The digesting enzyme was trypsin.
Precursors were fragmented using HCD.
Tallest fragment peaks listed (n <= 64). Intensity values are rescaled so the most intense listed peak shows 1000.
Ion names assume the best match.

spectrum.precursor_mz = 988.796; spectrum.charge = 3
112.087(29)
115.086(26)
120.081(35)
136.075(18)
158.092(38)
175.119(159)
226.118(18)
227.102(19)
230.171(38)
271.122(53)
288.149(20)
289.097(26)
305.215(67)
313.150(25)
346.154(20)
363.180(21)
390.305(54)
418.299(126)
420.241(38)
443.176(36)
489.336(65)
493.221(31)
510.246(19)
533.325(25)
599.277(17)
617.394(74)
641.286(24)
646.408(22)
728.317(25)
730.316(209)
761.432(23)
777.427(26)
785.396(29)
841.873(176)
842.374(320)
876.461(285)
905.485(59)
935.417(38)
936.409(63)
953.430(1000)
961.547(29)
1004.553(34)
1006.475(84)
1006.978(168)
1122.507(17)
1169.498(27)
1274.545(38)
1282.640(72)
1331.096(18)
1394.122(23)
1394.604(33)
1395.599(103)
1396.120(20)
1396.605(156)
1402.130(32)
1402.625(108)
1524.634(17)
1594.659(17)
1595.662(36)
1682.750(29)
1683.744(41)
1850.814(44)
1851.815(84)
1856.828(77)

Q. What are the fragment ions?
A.
y_8	953.430
y_14++ isotope	842.374
y_14++	841.873
b_14++ isotope	1006.978
y_1	175.119
y_12 isotope	1396.605
b_1	418.299
y_12	1395.599
b_14++	1006.475
b_3	617.394
b_8	1282.640
intact tag	305.215
b_2	489.336
y_8-NH3	936.409
b_5	905.485
a_1	390.305
y_14 isotope	1683.744
y_1-NH3	158.092
y_8-H2O	935.417
int(PETD)	443.176
Imm-F	120.081
b_6	1004.553
y_4-NH3	493.221
y_14	1682.750
b_10++	785.396
Imm-R-NH3	112.087
y_10	1169.498
b_4	777.427
int(QC[Carbamidomethyl])	289.097
int(PQS)	313.150
y_6	728.317
y_5	641.286
y_3	363.180
y_3-NH3	346.154
y_2-H2O	288.149
int(PE)	227.102
y_4	510.246
int(PQ)	226.118
Imm-Y	136.075

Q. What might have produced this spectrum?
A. [TMTpro]-LAQC[Carbamidomethyl]QVYDMRPETDPQSMFGMR
ID confidence: secure, 99%

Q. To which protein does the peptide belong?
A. Nuclear pore complex protein Nup205 (NUP205, Q92621), residues 1582 to 1603.

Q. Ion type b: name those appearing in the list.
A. b1, b2, b3, b4, b5, b6, b8, b10 and b14.